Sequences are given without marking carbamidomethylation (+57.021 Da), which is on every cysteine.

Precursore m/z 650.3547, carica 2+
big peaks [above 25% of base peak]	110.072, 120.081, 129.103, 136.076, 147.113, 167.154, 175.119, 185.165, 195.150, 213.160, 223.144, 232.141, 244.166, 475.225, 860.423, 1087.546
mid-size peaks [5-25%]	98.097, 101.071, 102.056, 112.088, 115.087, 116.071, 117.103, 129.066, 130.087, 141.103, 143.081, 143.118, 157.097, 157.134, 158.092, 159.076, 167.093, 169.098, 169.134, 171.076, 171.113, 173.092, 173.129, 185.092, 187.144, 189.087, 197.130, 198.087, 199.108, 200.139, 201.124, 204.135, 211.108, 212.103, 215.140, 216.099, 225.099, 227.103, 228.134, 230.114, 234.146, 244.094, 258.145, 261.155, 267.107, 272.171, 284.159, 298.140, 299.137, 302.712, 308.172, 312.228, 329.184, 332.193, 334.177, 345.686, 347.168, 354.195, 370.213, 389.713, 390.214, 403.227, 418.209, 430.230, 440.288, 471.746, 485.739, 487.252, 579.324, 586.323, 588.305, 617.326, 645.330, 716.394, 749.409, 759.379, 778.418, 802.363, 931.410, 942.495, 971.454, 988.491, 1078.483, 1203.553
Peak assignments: 175.119 (y1 +R); 232.141 (y2 +G); 347.168 (y3 +N(deam)); 418.209 (y4 +A); 475.225 (y5 +G); 588.305 (y6 +I); 645.330 (y7 +G); 759.379 (y8 +N); 860.423 (y9 +T); 988.491 (y10 +Q); 1087.546 (y11 +V); 213.160 (b2 +VL); 312.228 (b3 +V); 440.288 (b4 +Q); 158.092 (y1-NH3); 971.454 (y10-NH3); 485.739 (y10-H2O^2); 195.150 (b2-H2O); 185.165 (a2); 228.134 (internal GIG); 244.094 (internal GAN(deam)); 329.184 (internal VQT); 101.071 (imm(Q)); 112.088 (imm(R-NH3))
ID: VLVQTNGIGAN(deam)GR
Estimated confidence: 99%
Close rivals: none in contention
Modified residues: deamidation on N11; Formula: C54H94N18O19; Monoisotopic mass: 1298.6943 Da; Precursor error: +0.4 ppm; Bond coverage: 11 of 12; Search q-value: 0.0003; Protein match: Histone H1.5 (hil-5, O01833); Protein positions: 96-108; Species: Caenorhabditis elegans; Neutral mass: 1298.695 Da; Residues the ladder does not order: V1-L2

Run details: Species listed for the study: Caenorhabditis elegans and Homo sapiens. Protease: trypsin. Instrument: Q Exactive HF (fragmentation by HCD).